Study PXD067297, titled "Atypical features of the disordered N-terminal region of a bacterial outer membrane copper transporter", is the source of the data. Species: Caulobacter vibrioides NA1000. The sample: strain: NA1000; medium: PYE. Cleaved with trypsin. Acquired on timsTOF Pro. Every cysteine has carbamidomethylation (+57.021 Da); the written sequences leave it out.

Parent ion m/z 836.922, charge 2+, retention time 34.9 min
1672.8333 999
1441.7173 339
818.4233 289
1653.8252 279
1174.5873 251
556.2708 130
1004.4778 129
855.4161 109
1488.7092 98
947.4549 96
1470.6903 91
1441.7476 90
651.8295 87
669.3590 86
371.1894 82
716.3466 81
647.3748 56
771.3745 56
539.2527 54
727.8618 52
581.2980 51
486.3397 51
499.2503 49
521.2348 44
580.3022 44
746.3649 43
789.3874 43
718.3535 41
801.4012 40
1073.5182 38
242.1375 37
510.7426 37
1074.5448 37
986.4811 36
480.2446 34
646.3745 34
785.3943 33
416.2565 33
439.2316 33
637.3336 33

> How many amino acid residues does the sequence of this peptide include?
It has 16 residues.

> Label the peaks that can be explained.
y4 (486.3397), y5 +C (646.3745), y7 +GD (818.4233), y8 +E (947.4549), y9 +G (1004.4778), y11 +GL (1174.5873), y12++ +Q (651.8295), y13++ +E (716.3466), y14 +G (1488.7092), y15++ +L (801.4012), b4 (371.1894), b5 +Q (499.2503), b6 +G (556.2708), b7 +L (669.3590), b9 +GE (855.4161), y9-H2O (986.4811), y14-H2O (1470.6903), b6-NH3 (539.2527), precursor (1672.8333)

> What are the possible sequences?
ALGEQGLGEGDCVVLR
P(correct): 99%

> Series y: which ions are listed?
y4, y5, y7, y8, y9, y11, y12, y13, y14 and y15.